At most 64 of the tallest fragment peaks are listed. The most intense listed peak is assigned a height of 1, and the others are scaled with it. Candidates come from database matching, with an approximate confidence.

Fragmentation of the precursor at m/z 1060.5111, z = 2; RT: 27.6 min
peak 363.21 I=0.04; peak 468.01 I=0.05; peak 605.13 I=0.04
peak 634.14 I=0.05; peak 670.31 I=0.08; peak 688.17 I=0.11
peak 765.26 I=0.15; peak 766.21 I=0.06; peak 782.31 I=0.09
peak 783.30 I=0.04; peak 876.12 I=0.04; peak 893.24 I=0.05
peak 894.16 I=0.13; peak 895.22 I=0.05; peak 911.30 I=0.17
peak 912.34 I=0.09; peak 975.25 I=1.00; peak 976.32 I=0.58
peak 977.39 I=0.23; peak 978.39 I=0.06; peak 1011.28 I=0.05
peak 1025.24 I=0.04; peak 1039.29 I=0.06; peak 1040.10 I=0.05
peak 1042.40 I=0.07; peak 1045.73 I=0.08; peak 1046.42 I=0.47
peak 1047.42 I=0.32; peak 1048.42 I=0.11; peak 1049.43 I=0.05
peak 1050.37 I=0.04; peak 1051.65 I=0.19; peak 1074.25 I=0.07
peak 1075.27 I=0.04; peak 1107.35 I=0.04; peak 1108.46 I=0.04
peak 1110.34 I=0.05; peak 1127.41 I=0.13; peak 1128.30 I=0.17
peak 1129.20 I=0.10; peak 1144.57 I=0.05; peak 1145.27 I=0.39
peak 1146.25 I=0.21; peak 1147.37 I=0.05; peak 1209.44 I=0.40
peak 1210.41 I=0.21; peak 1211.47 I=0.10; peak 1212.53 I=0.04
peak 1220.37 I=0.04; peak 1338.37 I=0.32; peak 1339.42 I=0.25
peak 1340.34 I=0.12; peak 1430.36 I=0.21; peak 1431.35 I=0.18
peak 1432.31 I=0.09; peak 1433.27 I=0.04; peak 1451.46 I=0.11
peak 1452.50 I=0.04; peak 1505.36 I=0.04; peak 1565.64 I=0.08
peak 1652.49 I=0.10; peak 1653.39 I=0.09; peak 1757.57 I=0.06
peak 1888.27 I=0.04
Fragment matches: 363.21 = y3, 605.13 = y5, 975.25 = y8, 1046.42 = y9, 1209.44 = y10, 1338.37 = y11, 1451.46 = y12, 1565.64 = y13, 1652.49 = y14, 468.01 = b5, 782.31 = b8, 911.30 = b9, 1074.25 = b10, 1145.27 = b11, 1757.57 = b16, 893.24 = b9-H2O, 894.16 = b9-NH3, 1127.41 = b11-H2O, 1128.30 = b11-NH3, 765.26 = y6 or b8-NH3, 1051.65 = p-H2O²⁺, 895.22 = b9-NH3 13C, 912.34 = b9 13C, 976.32 = y8 13C, 1047.42 = y9 13C, 1075.27 = b10 13C, 1129.20 = b11-NH3 13C, 1146.25 = b11 13C, 1210.41 = y10 13C, 1339.42 = y11 13C, 1452.50 = y12 13C, 1653.39 = y14 13C
Hits:
- APEGLSNLEYAPLC(+57.02)EIMGR (very strong, 99%)
PTMs: carbamidomethylation on C14; Formula: C91H146N24O30S2; Theoretical neutral mass: 2119.0078 Da; Bond coverage: 9 of 18; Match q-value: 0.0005; Residues the ladder does not order: A1-L5, P12-C14, E15-I16, M17-R19

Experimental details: The protein sample was treated with trypsin for digestion. Mass spectrometer: LTQ Orbitrap. Fragments were measured at unit resolution, so match them within 0.5 m/z.